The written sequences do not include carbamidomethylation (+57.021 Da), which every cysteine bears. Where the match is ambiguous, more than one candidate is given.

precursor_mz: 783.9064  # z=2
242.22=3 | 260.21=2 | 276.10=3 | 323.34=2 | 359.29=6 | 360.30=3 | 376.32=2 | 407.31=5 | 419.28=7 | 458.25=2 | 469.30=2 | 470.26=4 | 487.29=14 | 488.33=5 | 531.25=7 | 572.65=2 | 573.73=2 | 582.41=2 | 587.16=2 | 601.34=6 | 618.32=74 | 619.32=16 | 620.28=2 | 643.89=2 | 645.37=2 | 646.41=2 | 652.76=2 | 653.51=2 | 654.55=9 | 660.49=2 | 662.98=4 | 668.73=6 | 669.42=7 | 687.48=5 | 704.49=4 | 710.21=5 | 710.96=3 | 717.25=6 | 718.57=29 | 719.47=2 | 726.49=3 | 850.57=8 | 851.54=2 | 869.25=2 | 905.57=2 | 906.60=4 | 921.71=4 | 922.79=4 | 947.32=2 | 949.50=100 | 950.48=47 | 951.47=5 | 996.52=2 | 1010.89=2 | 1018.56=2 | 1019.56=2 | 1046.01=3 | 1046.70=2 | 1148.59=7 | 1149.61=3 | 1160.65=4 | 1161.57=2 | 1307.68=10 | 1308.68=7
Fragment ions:
- 949.50: b9
- 618.32: y5
- 950.48: b9 isotope
- 718.57: b13^2
- 619.32: y5 isotope
- 1307.68: b12
- 654.55: b12^2
- 850.57: b8
- 1308.68: b12 isotope
- 419.28: b3
- 1148.59: y11
- 669.42: b7-H2O
- 601.34: y5-NH3
- 687.48: b7
- 407.31: y3
- 1160.65: b11
- 242.22: y2-H2O
- 1149.61: y11 isotope
- 1046.70: b10
- 1161.57: b11 isotope
- 260.21: y2
- 851.54: b8 isotope
Candidate peptides: {"YVRPGGGYVPNFQL": 0.99}
Modifications: none
Molecular formula: C74H107N19O19
Mass error: -0.5 ppm
Share of listed intensity explained: 72%
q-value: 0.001
Source protein: Epididymal secretory glutathione peroxidase (GPX5, O18994)
Residues: 119-132
Organism: Sus scrofa
Specificity: one end was not made by the enzyme
Residues the ladder does not order: Y1-R3, P4-G7

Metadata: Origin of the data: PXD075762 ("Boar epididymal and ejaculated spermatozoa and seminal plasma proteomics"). The sample derives from Sus scrofa domesticus. Sample details: strain: Pietrain; material: epididymal spermatozoa; health: mature fertile; fraction: gel band 14; extract: SDS extraction, SDS-PAGE in-gel tryptic digest. The proteins had been digested by trypsin. Spectra were acquired by CID fragmentation; the instrument was LTQ Orbitrap Velos. Fragment m/z values are accurate only to about 0.5.